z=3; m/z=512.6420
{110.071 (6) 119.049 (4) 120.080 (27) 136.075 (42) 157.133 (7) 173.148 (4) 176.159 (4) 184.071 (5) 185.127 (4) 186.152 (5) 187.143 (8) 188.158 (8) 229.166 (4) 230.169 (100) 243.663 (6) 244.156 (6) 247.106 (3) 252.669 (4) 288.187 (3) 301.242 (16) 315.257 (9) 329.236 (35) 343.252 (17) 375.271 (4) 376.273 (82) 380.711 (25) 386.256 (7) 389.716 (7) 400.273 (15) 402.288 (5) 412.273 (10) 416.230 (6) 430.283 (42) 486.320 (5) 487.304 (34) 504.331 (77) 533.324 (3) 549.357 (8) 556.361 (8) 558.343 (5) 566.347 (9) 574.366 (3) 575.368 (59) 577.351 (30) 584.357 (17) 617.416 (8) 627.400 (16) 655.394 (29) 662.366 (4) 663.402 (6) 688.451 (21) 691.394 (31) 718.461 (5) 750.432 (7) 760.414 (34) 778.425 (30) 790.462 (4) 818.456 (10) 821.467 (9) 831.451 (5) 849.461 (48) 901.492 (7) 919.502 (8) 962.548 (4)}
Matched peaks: 136.075 [immonium Y], 230.169 [whole tag], 244.156 [y2-NH3++], 252.669 [y2++], 315.257 [a1], 343.252 [b1], 376.273 [y1], 400.273 [b2], 486.320 [y2-H2O], 487.304 [y2-NH3], 504.331 [y2], 556.361 [a4], 566.347 [b4-H2O], 584.357 [b4], 617.416 [y3], 627.400 [a5], 655.394 [b5], 718.461 [y4], 790.462 [a6], 818.456 [b6], 901.492 [b7-H2O], 919.502 [b7]
Peptide: [TMT6plex]-LGPSAYTLQK[TMT6plex]
Confidence: 99%
Theoretical neutral mass: 1534.9125 Da; Precursor mass error: -5.4 ppm; Measured neutral mass: 1534.904 Da

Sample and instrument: Species listed for the study: Mus musculus and Rattus norvegicus. Proteins were subjected to digestion with trypsin. Mass spectrometer used: Q Exactive HF.